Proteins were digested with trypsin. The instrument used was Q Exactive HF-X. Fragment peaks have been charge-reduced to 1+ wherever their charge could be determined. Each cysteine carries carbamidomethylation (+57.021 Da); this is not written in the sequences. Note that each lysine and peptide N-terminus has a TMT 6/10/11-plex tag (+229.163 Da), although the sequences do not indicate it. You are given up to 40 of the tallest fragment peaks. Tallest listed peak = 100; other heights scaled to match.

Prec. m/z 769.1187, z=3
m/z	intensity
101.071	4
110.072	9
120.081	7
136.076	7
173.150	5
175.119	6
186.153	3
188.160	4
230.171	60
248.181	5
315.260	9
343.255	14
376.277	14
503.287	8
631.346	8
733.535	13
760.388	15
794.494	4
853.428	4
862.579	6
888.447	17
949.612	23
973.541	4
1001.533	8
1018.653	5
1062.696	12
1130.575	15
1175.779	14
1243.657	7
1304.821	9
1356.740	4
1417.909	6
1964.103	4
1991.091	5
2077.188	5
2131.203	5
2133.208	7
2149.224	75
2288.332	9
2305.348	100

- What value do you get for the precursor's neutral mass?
  A neutral mass of 2304.334 Da follows from (m/z − 1.00728) × 3.

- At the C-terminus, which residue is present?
  Lysine (K)

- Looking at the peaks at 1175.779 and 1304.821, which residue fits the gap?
  The gap equals 129.042 and corresponds to glutamate (E), which has a residue mass of 129.043.

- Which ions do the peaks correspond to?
  * 376.28 = y1 +K
* 733.54 = y2 +K
* 862.58 = y3 +E
* 949.61 = y4 +S
* 1062.70 = y5 +L
* 1175.78 = y6 +L
* 1304.82 = y7 +E
* 1417.91 = y8 +L
* 343.26 = b1 +L
* 503.29 = b2 +C
* 631.35 = b3 +Q
* 760.39 = b4 +E
* 888.45 = b5 +Q
* 1001.53 = b6 +L
* 1130.58 = b7 +E
* 1243.66 = b8 +L
* 1356.74 = b9 +L
* 973.54 = y12-NH3(2+)
* 315.26 = a1
* 2305.35 = parent
* 101.07 = Imm-Q
* 230.17 = cleaved tag

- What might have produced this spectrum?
  LCQEQLELLSEKK
Confidence: 0.99

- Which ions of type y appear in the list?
  y1, y2, y3, y4, y5, y6, y7 and y8.

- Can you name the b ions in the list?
  b1, b2, b3, b4, b5, b6, b7, b8 and b9.

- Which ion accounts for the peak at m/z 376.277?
  Ion y1 is the peak at m/z 376.277: the last residue (K), charge 1+.

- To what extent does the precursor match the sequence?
  By calculation the m/z is 769.1183, which means an error of +0.5 ppm.